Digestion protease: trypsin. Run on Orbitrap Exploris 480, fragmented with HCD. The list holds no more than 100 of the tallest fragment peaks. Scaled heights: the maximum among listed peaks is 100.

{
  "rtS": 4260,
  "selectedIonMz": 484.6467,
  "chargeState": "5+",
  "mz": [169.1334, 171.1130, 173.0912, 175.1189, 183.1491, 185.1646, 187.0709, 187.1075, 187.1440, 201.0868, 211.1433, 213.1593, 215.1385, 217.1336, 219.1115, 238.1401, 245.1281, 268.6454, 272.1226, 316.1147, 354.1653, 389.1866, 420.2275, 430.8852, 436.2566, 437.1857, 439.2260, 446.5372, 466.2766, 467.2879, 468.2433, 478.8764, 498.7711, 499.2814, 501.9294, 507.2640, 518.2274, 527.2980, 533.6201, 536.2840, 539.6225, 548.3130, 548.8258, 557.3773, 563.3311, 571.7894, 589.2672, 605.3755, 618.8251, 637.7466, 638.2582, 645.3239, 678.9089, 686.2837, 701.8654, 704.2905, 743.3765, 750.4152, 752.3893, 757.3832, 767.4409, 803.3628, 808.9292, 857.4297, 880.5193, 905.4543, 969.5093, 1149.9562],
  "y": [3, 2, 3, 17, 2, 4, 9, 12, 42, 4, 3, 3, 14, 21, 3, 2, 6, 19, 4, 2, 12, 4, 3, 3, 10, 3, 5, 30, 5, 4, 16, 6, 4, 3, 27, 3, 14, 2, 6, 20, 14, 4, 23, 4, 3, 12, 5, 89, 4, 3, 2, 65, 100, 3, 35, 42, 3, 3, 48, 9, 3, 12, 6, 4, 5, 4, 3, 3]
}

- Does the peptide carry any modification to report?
  Negative.

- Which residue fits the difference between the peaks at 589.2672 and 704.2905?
  The observed gap, 115.0233, agrees with the residue mass of aspartate (D), 115.0269.

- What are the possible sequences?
  KMEEADVLTLFERPSHPYTR
Estimated confidence: 99%

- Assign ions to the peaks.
  y1 = 175.1189, y3 = 439.2260, y4 = 536.2840, y4²⁺ = 268.6454, y7 = 857.4297, y8²⁺ = 507.2640, y9²⁺ = 571.7894, y10²⁺ = 645.3239, y11²⁺ = 701.8654, y11³⁺ = 468.2433, y12²⁺ = 752.3893, y12³⁺ = 501.9294, y13²⁺ = 808.9292, y13³⁺ = 539.6225, b3 = 389.1866, b4 = 518.2274, b5 = 589.2672, b6 = 704.2905, b7 = 803.3628, y12-H2O²⁺ = 743.3765, b6-H2O = 686.2837, EA-CO internal = 173.0912, VL-CO internal = 185.1646, AD internal = 187.0709, LT-CO internal = 187.1440, EA internal = 201.0868, VL internal = 213.1593, LT internal = 215.1385, EAD internal = 316.1147

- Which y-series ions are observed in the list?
  y1, y3, y4, y7, y8, y9, y10, y11, y12 and y13.

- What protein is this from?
  ABC transporter related protein (Pden_1668, A1B2M1), residues 232 to 251.

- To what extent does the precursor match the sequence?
  Calculation gives m/z 484.6473, hence an error of -1.3 ppm.